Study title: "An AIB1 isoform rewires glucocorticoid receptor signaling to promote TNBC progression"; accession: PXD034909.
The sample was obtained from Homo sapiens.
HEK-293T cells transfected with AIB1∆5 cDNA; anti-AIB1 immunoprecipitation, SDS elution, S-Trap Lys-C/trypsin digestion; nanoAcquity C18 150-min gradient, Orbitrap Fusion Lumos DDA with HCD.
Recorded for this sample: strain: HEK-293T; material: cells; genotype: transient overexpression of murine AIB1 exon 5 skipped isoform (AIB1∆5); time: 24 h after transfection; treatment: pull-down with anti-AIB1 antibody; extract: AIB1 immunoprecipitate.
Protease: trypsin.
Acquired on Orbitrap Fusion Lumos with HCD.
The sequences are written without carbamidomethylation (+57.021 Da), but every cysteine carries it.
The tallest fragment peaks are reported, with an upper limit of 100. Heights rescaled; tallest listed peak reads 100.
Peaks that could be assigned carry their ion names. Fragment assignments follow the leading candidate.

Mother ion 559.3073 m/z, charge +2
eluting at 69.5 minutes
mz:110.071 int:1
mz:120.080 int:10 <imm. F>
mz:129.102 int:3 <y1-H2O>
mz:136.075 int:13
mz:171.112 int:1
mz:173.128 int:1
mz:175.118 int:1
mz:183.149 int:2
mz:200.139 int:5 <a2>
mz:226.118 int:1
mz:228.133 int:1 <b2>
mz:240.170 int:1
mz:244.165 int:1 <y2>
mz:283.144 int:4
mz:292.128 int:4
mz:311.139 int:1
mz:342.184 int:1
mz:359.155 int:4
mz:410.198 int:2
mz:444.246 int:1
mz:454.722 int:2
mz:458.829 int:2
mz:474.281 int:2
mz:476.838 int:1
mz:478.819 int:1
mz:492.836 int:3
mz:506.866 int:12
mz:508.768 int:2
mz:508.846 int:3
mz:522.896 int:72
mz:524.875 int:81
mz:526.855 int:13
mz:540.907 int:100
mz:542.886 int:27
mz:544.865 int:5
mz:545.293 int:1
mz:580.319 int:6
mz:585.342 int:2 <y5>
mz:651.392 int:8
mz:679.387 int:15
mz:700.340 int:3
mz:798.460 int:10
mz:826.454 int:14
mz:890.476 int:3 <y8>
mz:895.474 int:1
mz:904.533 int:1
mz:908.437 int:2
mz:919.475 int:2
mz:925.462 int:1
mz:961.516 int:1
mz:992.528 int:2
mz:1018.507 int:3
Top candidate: NISAFPMLPK
Posterior probability: 90%
Other candidates: n/a
Elemental formula: C52H84N12O13S
Precursor error: -0.1 ppm
Intensity explained: 6%
Bonds covered: 3 of 9
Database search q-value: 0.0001
From protein: Nuclear receptor coactivator 3 (NCOA3, Q9Y6Q9)
Protein positions: 872-881
Taxon: Homo sapiens
Observed mass: 1116.600 Da